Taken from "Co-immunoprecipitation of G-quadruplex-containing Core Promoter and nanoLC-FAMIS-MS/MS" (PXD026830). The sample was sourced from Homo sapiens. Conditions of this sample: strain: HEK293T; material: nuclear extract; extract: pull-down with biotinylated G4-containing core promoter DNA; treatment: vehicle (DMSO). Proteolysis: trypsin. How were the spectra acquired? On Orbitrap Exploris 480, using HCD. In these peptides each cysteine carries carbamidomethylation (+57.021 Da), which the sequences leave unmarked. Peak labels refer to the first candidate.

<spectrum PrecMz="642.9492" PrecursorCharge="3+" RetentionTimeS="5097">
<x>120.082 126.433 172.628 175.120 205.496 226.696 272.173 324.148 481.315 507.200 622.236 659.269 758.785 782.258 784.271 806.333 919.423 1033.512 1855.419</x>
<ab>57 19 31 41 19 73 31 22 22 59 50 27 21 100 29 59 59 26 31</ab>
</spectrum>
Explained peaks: 175.120: y1 +R, 507.200: y4 +GCD, 622.236: y5 +D, 782.258: y6 +C, 659.269: b6, 806.333: b7 +F, 919.423: b8 +L, 120.082: Imm-F
Potential peptides:
  KGDNDEFLLLCDGCDR - 0.90
Calculated mass: 1925.8248 Da; Error: +0.5 ppm; Matched intensity: 58%; Backbone bonds with an ion: 7 of 15